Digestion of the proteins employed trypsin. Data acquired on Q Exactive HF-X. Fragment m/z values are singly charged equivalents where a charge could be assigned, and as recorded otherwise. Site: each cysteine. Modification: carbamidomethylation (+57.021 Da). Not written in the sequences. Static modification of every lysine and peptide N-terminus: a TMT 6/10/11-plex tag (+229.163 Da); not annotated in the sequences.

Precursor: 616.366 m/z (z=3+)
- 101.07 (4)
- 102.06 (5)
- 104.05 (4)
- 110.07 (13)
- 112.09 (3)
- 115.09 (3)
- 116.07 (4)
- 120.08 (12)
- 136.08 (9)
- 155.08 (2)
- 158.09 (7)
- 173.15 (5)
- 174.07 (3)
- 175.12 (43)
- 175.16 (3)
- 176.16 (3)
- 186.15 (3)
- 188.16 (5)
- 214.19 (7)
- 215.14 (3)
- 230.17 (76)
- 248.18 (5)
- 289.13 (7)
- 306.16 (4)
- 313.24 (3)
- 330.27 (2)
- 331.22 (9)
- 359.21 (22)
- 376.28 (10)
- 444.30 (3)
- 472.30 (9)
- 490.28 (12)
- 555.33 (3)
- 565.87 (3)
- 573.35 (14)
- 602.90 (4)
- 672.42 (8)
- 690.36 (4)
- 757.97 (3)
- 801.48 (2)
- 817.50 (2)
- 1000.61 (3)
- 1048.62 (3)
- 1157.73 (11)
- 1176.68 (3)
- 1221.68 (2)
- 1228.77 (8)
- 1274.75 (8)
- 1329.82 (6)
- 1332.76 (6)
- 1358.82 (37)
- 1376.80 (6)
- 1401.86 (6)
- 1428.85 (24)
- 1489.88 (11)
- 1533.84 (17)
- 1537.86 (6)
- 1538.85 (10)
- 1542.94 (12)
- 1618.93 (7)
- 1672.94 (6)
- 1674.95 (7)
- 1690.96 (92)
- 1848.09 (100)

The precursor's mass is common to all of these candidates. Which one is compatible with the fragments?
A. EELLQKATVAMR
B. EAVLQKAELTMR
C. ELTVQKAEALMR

C fits best. Matches (b and y ions) = 4 for A, 4 for B and 12 for C.

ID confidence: 99%
Ion assignments: {"175.12": "y1", "306.16": "y2", "490.28": "y4", "690.36": "y6", "1274.75": "y9", "359.21": "b1", "472.30": "b2", "573.35": "b3", "672.42": "b4", "1157.73": "b6", "1228.77": "b7", "1428.85": "b9", "158.09": "y1-NH3", "289.13": "y2-NH3", "555.33": "b3-H2O", "331.22": "a1", "444.30": "a2", "101.07": "imm(Q)", "102.06": "imm(E)", "104.05": "imm(M)", "112.09": "imm(R-NH3)", "230.17": "tag ion"}